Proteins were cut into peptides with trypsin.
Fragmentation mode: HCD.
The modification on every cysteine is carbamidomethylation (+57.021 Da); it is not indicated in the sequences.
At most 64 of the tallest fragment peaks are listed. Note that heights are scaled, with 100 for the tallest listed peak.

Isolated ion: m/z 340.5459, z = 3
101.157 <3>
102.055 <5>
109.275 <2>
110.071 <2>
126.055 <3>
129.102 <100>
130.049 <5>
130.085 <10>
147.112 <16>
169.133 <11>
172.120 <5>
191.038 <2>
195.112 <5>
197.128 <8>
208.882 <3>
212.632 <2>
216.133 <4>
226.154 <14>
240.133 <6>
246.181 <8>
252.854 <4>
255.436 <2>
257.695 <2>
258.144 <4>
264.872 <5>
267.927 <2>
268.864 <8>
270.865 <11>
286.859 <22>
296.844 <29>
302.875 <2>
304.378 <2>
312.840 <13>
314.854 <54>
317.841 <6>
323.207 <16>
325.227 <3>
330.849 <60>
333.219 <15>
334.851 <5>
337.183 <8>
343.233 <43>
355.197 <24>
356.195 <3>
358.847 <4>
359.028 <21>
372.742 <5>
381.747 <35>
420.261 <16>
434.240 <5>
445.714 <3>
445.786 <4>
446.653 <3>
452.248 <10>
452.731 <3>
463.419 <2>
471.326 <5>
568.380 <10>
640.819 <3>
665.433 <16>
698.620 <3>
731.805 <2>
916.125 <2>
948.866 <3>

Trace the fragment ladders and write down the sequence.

The neutral mass calculated from the precursor m/z 340.5459 and charge 3+ is 1018.616 Da.

y series, read from the C-terminus, beginning at water plus a proton (19.018):
y1 147.112: +128.094 = K
y2 246.181: +99.069 = V
y3 343.233: +97.052 = P
y4 471.326: +128.093 = K
y5 568.380: +97.054 = P
y6 665.433: +97.053 = P
From the last y ion to the intact peptide (MH+): 354.19 = a gap (residues unknown)

b ladder, read from the N-terminal end, beginning with a proton (1.007):
b1 130.049: +129.042 = a mass that would fit E
b2 258.144: +128.095 = K
b3 355.197: +97.053 = P
b4 452.248: +97.051 = P

Putting the steps together: [129.042]KPPPKPVK. This is not a full sequence.

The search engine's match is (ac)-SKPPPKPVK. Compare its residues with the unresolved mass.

129.042 = (ac)-S (calculated 129.043)
The whole peptide comes to 1018.618 Da, against 1018.616 measured.

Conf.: firm
Labelled peaks: 147.112: y1; 246.181: y2; 343.233: y3; 172.120: y3++; 471.326: y4; 568.380: y5; 665.433: y6; 333.219: y6++; 381.747: y7++; 130.049: b1; 258.144: b2; 355.197: b3; 452.248: b4; 129.102: y1-H2O; 130.085: y1-NH3; 240.133: b2-H2O; 337.183: b3-H2O; 434.240: b4-H2O; 102.055: a1; 323.207: int(KPP); 420.261: int(KPPP)